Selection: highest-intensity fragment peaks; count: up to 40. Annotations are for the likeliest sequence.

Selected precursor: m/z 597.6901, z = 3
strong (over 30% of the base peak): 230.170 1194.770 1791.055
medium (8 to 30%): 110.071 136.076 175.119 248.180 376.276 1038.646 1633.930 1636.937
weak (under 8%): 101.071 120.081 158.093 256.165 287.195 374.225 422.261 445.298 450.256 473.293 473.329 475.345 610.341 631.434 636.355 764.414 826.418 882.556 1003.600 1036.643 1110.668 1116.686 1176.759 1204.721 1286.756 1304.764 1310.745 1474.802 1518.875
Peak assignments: 158.09 y1-NH3+ | 175.12 y1+ | 230.17 cleaved tag | 287.20 b1+ | 450.26 y8-H2O++ | 1003.60 b5+ | 1116.69 b6+ | 1286.76 b8-H2O+ | 1304.76 b8+ | 1791.06 precursor+
Match: [+229.1629]-GMK[+229.1629]VELSTVNVR (90%)
Modified residues: a TMT 6/10/11-plex tag on the N-terminus and a TMT 6/10/11-plex tag on K3
Molecular formula: C72[13C]8H141N19[15N]2O22S
Calculated mass: 1790.0490 Da
Intensity explained: 26%
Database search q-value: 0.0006
Protein match: Small ribosomal subunit protein mS31 (MRPS31, Q92665)
Order not shown by the fragments: M2-E5, S7-T8, V9-V11

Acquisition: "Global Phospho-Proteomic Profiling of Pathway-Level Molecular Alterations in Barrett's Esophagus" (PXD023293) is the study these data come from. Species of origin: Homo sapiens. The peptides result from digestion with trypsin. Acquisition was done on Q Exactive HF-X. The software merged each recognised isotope cluster into one peak at charge 1.